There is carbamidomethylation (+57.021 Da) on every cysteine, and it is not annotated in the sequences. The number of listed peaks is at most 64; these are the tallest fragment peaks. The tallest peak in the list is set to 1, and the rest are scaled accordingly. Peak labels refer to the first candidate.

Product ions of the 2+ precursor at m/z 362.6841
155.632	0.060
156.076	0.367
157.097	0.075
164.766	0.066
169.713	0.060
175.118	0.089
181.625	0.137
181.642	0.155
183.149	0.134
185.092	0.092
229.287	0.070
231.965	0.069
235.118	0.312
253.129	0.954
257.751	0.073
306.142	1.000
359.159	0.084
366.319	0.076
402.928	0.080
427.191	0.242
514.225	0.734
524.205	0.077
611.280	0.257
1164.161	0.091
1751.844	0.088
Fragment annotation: 306.14 -> y6++, 253.13 -> y2, 514.23 -> y5, 156.08 -> y1, 235.12 -> y2-H2O, 611.28 -> y6, 427.19 -> y4, 183.15 -> a2, 185.09 -> int. PS, 157.10 -> int. PS-CO
Matches:
1. LPSSSPH [99%]
PTMs: none | Error: -2.1 ppm | Backbone bonds with an ion: 5 of 6 | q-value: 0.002 | Protein: E3 ubiquitin-protein ligase RSP5 (RSP5, P39940) | Location: 138-144 | Protein's organism: Saccharomyces cerevisiae

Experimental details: The sample was obtained from Saccharomyces cerevisiae. The sample: strain: BY4741; material: isolated vacuoles; genotype: wild type; time: stationary phase. The peptides result from digestion with trypsin. Recorded with HCD fragmentation (instrument: Orbitrap Eclipse).